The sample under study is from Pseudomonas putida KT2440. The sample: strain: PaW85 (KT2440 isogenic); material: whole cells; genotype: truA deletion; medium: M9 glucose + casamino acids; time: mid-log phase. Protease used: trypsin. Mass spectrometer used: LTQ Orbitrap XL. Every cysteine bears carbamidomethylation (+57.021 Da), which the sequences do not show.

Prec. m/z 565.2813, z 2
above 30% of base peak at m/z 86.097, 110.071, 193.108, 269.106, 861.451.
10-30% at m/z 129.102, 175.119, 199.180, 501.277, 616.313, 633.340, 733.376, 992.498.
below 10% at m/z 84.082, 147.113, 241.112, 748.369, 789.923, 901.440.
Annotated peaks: 175.12 y1; 633.34 y5; 748.37 y6; 861.45 y7; 992.50 y8; 269.11 b2; 616.31 y5-NH3; 241.11 a2; 84.08 K-NH3 immonium; 86.10 L/I immonium; 110.07 H immonium
ID: HMLDGSWKR - secure, 99%
Matched intensity: 73%; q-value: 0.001; Protein match: Beta-ketoacyl-acyl-carrier-protein synthase I (PP_4379, Q88ES4); Position in protein: 281-289; Observed mass: 1128.548 Da; Order not shown by the fragments: G5-K8